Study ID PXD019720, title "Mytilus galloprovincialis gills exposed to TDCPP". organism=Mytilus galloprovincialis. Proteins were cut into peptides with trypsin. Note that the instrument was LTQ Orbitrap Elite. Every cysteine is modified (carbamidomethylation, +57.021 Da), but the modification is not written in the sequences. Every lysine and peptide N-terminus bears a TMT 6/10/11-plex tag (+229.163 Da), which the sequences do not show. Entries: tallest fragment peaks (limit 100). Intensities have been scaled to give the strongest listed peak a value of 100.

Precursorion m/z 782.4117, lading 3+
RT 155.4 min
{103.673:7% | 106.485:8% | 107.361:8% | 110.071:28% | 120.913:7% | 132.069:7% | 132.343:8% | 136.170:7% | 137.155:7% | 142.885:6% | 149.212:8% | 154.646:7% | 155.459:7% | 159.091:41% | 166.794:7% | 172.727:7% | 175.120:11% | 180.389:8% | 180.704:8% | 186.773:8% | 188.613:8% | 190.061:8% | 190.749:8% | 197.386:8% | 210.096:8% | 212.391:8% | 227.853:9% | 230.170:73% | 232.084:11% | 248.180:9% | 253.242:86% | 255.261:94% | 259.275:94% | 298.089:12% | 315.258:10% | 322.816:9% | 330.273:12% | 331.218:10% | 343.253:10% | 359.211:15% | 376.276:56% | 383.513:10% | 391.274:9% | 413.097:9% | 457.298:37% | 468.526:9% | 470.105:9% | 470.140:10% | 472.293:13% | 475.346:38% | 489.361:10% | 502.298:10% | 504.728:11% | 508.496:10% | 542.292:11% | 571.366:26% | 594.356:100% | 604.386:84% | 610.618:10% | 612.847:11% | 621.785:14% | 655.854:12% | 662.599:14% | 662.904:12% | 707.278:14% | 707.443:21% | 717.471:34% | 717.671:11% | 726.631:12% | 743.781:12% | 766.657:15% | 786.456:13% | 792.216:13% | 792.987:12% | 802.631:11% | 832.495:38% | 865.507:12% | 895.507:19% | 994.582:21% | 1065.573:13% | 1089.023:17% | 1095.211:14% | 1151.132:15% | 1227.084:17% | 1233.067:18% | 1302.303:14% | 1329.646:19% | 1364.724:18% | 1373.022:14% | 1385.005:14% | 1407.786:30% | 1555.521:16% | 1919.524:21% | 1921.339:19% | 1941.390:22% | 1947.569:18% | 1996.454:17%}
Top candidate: LNHLGTSMDEWDIEVK
Confidence in the match: 99%
Next best: none
Modified residues: only the fixed ones
Precursor mass error: -0.3 ppm
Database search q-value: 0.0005
Residues the ladder does not order: G5-T6, S7-M8, D9-W11
Explained peaks: b3 594.356 | y3 604.386 | cleaved tag 230.170 | y1 376.276 | Imm-W 159.091 | y2 475.346 | y5 832.495 | b2 457.298 | y4 717.471 | Imm-H 110.071 | b4 707.443 | b8-H2O 1065.573 | b6 865.507 | b8^2 542.292 | a1 315.258 | b1 343.253